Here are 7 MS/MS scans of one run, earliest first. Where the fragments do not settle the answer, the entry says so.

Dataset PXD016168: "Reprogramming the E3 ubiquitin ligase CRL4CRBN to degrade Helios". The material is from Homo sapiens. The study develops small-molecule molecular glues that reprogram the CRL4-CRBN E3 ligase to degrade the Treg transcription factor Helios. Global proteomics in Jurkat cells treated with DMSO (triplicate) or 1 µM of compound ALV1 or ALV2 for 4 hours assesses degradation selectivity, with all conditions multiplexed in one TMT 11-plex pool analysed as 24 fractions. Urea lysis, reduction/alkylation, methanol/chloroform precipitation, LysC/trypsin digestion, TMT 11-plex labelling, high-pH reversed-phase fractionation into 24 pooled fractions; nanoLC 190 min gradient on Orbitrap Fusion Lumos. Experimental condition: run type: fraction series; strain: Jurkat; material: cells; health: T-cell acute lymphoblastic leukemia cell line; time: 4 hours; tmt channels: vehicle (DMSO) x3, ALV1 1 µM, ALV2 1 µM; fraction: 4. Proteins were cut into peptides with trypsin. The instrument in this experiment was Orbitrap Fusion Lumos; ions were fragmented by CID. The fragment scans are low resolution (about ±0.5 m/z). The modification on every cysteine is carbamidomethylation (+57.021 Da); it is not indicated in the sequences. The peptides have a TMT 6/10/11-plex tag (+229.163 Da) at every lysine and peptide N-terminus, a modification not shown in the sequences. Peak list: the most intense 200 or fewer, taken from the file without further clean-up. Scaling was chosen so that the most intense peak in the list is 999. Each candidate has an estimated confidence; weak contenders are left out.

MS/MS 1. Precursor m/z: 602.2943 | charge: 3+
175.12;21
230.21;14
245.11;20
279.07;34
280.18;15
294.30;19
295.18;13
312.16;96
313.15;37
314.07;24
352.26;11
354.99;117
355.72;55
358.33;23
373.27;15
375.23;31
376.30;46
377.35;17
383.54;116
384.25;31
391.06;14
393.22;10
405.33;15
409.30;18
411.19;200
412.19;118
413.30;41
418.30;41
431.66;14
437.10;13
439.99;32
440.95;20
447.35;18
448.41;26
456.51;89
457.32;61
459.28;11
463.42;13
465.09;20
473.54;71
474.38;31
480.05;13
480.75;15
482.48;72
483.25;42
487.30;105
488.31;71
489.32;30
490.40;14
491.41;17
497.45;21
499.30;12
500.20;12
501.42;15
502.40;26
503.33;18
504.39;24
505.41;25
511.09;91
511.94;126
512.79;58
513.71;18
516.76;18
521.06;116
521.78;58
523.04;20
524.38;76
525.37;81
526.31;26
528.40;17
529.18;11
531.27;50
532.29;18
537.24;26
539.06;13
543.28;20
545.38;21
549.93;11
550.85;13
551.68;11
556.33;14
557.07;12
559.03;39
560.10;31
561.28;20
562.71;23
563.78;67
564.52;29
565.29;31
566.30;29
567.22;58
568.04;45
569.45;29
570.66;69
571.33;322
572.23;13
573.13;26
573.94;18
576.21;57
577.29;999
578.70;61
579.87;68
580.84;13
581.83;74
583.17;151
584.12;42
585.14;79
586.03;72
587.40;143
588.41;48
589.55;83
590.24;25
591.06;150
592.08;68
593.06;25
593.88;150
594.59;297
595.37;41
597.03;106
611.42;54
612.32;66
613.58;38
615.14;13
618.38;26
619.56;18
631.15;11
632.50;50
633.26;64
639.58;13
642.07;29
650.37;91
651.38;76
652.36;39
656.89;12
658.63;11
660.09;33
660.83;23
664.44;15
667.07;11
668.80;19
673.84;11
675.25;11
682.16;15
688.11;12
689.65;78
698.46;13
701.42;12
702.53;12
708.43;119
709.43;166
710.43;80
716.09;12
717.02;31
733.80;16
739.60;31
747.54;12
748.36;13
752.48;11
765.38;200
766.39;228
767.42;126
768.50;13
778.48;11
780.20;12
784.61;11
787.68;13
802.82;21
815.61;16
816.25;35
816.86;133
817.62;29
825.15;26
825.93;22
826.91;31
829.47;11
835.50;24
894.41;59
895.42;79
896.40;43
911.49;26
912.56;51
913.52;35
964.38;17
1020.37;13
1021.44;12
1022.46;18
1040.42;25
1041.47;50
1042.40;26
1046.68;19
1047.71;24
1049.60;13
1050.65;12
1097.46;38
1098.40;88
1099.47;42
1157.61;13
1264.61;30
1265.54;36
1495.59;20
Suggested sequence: unassigned
Measured neutral mass: 1803.861 Da

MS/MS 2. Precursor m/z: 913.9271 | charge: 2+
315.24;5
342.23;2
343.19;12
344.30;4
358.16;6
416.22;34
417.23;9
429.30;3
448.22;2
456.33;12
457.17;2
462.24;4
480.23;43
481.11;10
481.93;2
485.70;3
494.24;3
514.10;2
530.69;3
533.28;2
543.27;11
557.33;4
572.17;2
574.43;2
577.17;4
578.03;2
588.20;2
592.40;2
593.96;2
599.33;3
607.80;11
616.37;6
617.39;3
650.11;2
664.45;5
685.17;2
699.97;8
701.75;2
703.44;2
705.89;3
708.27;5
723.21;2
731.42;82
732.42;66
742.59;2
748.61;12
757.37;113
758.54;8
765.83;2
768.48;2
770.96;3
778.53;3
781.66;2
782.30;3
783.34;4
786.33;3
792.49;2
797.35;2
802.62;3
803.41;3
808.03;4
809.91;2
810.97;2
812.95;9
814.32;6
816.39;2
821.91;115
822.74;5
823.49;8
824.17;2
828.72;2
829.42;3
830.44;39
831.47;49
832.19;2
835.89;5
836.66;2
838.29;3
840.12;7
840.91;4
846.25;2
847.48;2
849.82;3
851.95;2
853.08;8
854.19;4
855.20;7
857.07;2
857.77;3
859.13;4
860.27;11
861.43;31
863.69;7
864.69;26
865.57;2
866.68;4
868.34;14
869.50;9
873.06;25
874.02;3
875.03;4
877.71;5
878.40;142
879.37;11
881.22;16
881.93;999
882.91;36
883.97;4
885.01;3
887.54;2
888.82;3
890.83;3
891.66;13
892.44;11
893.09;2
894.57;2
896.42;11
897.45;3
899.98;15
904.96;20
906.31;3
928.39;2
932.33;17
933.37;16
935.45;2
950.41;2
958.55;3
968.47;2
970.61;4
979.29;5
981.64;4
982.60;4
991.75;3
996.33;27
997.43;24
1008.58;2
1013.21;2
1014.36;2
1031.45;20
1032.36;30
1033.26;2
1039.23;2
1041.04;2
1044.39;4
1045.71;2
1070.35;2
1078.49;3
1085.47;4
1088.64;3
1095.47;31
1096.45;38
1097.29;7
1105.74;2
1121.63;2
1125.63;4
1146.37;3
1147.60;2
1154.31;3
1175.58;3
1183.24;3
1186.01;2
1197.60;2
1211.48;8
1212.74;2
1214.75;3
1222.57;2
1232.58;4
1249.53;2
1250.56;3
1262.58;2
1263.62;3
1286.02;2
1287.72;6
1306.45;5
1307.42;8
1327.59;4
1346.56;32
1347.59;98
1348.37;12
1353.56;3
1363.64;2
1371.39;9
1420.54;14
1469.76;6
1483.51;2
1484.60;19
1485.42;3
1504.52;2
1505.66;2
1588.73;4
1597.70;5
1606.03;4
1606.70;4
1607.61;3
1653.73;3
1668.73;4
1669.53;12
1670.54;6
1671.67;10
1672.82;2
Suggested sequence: no reliable match
Measured neutral mass: 1825.840 Da

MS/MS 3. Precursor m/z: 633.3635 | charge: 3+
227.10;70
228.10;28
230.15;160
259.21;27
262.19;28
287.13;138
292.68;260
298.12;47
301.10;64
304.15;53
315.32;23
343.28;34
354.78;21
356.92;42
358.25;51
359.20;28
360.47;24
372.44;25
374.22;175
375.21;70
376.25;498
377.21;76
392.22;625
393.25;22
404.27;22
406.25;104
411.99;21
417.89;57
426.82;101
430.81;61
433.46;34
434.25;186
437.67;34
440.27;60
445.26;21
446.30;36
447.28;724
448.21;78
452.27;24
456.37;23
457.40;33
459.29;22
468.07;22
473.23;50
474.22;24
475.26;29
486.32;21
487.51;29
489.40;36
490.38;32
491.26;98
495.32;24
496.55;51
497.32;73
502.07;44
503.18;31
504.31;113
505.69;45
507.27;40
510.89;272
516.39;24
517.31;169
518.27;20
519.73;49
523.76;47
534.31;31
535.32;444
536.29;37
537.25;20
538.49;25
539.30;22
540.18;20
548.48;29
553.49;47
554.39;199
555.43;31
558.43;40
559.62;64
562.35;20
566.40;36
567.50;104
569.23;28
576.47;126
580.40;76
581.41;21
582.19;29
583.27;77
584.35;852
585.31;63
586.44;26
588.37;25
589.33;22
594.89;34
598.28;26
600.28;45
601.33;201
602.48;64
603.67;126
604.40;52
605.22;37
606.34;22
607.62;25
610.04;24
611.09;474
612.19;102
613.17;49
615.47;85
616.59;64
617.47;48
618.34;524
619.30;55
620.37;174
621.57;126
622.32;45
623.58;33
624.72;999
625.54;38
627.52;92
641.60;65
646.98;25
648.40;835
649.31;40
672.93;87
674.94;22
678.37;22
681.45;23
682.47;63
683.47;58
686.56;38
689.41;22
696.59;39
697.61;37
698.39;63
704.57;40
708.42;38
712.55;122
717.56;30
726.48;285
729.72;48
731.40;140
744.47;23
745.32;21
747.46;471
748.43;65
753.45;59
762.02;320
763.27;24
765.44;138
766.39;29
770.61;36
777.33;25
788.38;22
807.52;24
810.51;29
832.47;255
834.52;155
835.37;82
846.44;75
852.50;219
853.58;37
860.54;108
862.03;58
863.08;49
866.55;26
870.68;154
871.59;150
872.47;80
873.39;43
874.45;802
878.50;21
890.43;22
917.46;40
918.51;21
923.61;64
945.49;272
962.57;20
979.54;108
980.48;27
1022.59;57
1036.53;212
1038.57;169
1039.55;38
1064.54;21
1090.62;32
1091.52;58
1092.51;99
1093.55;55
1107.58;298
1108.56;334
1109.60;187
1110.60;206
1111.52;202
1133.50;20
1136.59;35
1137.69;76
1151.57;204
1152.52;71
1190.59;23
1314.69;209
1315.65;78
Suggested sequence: no peptide assigned
Measured neutral mass: 1897.069 Da

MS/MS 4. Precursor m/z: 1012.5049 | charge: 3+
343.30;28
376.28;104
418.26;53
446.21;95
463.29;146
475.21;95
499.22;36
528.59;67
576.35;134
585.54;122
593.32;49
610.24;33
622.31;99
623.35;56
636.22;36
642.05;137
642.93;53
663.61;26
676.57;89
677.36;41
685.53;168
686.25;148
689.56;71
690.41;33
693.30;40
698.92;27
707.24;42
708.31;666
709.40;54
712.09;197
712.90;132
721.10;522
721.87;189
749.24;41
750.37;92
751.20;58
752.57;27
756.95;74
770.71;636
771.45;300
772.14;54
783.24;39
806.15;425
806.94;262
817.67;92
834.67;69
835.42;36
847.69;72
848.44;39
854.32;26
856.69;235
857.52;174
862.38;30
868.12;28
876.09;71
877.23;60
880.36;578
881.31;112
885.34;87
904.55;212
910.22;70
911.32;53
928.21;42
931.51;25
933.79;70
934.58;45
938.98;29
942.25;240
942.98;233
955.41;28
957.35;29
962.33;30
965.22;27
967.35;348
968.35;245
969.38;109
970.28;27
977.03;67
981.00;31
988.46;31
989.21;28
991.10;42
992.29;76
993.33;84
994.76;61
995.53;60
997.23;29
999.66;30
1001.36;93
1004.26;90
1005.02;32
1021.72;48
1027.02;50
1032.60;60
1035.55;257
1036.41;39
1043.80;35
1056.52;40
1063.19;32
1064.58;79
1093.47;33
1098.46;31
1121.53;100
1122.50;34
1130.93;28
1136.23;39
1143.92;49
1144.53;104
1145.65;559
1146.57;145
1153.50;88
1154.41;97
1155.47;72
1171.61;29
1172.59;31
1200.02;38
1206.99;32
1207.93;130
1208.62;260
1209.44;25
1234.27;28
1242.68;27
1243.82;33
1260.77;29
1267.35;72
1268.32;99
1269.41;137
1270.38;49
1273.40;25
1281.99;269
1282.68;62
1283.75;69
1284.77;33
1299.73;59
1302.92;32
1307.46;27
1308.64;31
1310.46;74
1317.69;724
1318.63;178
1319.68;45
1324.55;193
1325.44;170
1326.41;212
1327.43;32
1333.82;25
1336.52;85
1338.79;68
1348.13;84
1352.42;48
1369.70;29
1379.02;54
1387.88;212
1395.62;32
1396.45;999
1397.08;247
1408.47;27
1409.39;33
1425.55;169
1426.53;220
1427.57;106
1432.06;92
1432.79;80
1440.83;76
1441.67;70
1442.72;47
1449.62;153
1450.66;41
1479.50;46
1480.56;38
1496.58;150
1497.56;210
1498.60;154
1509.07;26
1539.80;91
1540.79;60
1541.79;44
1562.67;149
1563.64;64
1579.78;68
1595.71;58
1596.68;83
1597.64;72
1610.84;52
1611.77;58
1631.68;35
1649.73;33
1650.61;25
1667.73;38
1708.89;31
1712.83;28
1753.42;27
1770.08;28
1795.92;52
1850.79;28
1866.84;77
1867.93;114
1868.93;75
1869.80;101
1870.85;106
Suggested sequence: no confident match
Measured neutral mass: 3034.493 Da

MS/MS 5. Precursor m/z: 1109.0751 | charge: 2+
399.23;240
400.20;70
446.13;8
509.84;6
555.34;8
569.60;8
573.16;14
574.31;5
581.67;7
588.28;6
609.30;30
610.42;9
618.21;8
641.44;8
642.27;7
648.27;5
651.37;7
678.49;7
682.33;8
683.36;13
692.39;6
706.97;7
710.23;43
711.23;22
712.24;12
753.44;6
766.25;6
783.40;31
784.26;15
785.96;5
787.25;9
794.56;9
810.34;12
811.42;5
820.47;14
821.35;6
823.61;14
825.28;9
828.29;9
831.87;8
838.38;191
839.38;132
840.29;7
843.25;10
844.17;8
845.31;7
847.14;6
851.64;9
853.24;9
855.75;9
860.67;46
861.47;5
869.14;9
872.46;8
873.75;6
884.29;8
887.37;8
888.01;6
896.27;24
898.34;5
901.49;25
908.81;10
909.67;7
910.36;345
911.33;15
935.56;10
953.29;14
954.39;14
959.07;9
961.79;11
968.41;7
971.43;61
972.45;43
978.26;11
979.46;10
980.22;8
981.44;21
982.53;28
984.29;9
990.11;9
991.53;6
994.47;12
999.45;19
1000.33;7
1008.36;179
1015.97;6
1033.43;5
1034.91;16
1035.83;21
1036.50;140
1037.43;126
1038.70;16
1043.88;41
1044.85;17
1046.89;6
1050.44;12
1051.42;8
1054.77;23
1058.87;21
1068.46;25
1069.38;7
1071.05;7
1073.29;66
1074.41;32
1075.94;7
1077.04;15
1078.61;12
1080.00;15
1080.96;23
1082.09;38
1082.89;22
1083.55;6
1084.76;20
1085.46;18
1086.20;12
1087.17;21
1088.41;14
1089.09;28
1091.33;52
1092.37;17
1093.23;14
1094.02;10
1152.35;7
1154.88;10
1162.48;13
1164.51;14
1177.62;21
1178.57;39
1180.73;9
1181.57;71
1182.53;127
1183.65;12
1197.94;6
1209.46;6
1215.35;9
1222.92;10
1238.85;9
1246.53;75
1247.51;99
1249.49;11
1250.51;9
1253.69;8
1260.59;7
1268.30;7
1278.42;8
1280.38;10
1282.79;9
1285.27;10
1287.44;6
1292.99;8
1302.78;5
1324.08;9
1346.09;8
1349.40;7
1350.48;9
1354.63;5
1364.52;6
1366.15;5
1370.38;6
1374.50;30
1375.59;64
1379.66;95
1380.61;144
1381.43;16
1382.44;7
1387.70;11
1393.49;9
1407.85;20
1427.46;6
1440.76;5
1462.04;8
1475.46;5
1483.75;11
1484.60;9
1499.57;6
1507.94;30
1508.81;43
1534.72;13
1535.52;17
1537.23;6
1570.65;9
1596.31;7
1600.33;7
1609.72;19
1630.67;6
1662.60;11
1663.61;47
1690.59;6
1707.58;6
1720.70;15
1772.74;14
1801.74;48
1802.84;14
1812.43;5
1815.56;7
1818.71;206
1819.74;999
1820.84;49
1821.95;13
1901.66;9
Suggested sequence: no peptide assigned
Measured neutral mass: 2216.136 Da

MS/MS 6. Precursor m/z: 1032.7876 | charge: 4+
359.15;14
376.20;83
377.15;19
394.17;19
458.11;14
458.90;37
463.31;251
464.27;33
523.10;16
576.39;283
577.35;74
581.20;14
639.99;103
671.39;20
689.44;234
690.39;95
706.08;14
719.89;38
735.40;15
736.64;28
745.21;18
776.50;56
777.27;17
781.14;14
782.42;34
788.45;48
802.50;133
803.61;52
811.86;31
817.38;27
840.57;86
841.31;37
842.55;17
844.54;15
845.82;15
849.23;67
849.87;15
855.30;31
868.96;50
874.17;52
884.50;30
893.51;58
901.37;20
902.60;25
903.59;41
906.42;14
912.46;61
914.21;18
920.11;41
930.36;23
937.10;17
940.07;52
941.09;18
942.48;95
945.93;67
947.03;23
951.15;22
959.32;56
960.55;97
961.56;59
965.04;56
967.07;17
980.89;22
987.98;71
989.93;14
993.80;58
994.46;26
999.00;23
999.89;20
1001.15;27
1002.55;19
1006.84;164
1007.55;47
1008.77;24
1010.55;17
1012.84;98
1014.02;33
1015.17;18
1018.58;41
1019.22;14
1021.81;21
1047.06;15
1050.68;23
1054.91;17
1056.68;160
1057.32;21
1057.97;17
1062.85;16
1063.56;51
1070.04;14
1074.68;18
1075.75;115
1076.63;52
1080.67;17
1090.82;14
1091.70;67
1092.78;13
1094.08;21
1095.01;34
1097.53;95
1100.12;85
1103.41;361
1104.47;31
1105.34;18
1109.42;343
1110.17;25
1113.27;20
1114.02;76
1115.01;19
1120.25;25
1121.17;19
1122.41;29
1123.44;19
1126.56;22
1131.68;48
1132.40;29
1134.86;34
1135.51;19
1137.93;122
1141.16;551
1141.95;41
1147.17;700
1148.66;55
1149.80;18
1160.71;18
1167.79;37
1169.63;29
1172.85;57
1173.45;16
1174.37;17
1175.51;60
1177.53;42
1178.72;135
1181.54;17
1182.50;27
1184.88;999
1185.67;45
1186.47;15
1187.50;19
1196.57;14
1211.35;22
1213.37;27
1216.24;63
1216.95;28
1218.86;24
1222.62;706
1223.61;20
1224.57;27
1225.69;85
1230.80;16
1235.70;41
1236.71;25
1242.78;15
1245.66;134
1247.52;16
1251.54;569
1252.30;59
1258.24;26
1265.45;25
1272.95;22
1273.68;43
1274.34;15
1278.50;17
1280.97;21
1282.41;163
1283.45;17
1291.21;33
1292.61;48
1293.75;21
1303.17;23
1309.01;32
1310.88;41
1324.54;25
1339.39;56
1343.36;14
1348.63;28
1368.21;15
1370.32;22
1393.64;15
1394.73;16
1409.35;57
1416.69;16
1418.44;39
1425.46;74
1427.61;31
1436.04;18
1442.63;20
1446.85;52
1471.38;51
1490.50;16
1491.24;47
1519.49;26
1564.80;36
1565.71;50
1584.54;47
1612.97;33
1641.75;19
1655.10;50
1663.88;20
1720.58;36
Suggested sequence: no peptide assigned
Measured neutral mass: 4127.121 Da

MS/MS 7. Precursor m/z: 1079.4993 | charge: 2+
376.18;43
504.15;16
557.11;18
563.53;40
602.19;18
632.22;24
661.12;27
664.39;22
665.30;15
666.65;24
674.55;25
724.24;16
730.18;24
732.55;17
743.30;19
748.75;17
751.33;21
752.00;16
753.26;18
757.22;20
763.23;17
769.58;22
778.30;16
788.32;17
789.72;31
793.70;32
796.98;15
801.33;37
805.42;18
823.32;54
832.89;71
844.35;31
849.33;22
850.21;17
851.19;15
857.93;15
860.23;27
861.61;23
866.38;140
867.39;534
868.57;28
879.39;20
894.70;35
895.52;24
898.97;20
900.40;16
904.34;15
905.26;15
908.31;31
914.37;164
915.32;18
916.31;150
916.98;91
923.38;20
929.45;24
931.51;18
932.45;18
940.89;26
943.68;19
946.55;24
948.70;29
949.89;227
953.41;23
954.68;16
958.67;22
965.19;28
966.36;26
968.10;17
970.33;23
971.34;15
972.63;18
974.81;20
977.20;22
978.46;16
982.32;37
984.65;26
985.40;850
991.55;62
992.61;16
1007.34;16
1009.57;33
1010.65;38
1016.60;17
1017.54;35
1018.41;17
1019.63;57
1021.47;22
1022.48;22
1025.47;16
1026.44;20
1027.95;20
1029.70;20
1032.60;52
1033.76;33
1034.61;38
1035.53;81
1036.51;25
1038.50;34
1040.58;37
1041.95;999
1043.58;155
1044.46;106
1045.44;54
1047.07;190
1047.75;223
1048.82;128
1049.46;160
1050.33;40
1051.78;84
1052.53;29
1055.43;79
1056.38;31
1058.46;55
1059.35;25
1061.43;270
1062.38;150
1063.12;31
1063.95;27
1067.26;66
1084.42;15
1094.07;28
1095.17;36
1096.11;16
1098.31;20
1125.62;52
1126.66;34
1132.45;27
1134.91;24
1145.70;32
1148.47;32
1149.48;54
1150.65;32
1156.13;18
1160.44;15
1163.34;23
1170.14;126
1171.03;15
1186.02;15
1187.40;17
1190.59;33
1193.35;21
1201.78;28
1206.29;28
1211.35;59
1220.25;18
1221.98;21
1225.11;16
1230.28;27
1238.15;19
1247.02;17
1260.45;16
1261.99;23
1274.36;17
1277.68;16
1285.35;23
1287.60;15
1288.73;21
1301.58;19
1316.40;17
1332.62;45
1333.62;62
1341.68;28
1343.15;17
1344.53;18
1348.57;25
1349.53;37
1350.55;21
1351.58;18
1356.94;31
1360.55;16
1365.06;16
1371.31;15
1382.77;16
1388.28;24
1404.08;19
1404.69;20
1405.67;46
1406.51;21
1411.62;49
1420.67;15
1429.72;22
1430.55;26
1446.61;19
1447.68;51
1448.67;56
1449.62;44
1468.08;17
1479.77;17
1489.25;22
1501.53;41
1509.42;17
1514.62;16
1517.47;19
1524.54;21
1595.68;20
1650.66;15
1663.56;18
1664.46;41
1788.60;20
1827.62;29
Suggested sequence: unassigned
Measured neutral mass: 2156.984 Da